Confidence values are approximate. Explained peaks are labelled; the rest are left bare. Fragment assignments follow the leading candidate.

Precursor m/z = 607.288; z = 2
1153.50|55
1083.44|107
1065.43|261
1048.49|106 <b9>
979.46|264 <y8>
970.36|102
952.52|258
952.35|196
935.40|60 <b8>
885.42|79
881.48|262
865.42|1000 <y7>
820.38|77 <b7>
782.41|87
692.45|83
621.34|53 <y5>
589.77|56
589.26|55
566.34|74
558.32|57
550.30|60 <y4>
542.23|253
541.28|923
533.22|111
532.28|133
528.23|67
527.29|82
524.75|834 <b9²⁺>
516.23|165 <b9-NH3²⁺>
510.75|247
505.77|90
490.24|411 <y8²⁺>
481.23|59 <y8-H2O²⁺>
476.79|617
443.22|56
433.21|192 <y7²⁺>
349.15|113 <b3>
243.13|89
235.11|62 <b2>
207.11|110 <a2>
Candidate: AYNPM[+15.9949]ARDLF 0.99
PTMs: oxidation on M5 | Formula: C54H80N14O16S | Bonds covered: 7 of 9 | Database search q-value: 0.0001 | Neutral mass: 1212.561 Da
Further peaks fit a co-eluting peptide: APRLQSEVAEL (2+, m/z 606.83): b5 566.34, b7 782.41, b8 881.48, b9 952.52

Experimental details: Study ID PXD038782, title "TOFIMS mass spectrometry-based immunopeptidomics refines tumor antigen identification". The sample was taken from Homo sapiens. The sample: extract: HLA ligand immunoaffinity purification; method: Orbitrap Fusion Lumos DDA. The samples were not digested with a protease. Precursors were fragmented using CID.